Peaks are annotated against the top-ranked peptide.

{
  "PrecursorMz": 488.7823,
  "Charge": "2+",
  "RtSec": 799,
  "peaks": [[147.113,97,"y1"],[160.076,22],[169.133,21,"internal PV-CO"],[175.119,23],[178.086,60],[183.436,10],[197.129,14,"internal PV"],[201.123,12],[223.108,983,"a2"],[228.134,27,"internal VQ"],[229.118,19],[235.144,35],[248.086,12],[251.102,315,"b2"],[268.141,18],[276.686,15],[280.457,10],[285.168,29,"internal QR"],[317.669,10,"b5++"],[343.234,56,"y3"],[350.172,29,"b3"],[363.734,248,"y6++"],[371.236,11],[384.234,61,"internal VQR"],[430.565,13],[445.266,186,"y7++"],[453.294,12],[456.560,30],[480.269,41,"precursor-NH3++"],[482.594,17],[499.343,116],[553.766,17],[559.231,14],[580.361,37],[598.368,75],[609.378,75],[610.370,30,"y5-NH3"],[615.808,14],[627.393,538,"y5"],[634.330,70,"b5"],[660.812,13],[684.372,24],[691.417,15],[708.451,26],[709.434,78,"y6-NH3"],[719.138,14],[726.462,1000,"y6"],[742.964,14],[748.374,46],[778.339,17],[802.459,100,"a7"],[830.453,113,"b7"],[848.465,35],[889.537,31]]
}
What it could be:
- SYVQRPVK | confident, 99%
Molecular formula: C44H73N13O12
Precursor error: -0.1 ppm
Explained intensity: 82%
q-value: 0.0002
Organism: Arabidopsis thaliana
Precursor neutral mass: 975.550 Da

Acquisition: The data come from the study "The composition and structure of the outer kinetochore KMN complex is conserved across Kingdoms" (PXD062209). Source organism: Arabidopsis thaliana. Experimental condition: material: cell suspension culture; extract: GSrhino affinity purification, on-bead digest. The protein sample was treated with trypsin for digestion. Source instrument: Q Exactive.